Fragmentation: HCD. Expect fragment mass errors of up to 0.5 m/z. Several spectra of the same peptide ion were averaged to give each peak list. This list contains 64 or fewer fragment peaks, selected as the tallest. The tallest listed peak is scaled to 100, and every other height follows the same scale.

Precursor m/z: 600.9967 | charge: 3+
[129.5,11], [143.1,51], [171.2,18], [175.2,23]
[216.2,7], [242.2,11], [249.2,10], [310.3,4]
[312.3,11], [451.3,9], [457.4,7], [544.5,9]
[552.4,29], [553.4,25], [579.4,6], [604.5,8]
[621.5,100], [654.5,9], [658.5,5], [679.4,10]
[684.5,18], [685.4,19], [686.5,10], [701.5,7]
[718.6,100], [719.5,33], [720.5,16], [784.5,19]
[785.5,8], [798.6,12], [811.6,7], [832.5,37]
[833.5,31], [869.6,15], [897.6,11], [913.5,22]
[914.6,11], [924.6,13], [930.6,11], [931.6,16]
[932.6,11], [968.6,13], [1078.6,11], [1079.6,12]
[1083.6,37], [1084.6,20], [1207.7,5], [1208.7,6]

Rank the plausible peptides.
{"GIAYLHELADPPIVHR": "near certain"}

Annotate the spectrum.
a2 143.1
b2 171.2
y1 175.2
b3 242.2
y2 312.3
y14(3+) 544.5
y5-NH3 604.5
y5 621.5
y6-NH3 701.5
y6 718.6
y6+i 719.5
b7 784.5
b7+i 785.5
y7 833.5
b8 897.6
b9 968.6
b10 1083.6
b10+i 1084.6

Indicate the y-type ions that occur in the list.
y1, y2, y5, y6, y7 and y14.

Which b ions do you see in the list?
b2, b3, b7, b8, b9 and b10.

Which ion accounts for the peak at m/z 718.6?
The peak at m/z 718.6 is y6: the last 6 residues (PPIVHR), charge 1+.

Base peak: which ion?
The signal at m/z 718.6 is annotated y6: the last 6 residues (PPIVHR), charge 1+.